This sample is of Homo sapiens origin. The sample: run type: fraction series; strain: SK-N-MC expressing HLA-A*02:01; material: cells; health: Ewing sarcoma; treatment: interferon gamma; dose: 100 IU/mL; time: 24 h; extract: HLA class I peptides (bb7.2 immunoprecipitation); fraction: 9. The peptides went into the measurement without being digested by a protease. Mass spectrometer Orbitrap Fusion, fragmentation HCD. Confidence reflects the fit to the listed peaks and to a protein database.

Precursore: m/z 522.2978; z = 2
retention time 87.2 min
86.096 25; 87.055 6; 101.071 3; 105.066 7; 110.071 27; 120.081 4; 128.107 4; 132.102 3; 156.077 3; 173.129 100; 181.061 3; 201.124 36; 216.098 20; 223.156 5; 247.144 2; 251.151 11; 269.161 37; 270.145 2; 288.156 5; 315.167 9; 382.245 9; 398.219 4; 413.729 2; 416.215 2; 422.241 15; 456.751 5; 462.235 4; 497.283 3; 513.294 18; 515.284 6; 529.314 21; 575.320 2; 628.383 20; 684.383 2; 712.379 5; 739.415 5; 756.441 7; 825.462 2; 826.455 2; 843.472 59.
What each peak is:
132.102,y1
269.161,y2
382.245,y3
529.314,y4
628.383,y5
756.441,y6
843.472,y7
422.241,y7(2+)
201.124,b2
288.156,b3
416.215,b4
515.284,b5
456.751,b8(2+)
251.151,y2-18
739.415,y6-17
825.462,y7-18
826.455,y7-17
413.729,y7-17(2+)
270.145,b3-18
173.129,a2
513.294,precursor-18(2+)
216.098,int(SQ)
247.144,int(VF)
315.167,int(SQV)
398.219,int(FLH)
462.235,int(SQVF)
86.096,Imm-L/I
101.071,Imm-Q
110.071,Imm-H
120.081,Imm-F
Plausible peptides:
- SLSQVFLHL 0.99
Molecular formula: C49H78N12O13
Calculated monoisotopic mass: 1042.5811 Da
Explained intensity: 92%
From protein: Bromodomain adjacent to zinc finger domain protein 1A (BAZ1A, Q9NRL2)
Protein positions: 1125-1133
Residues whose order the peaks leave open: S1-L2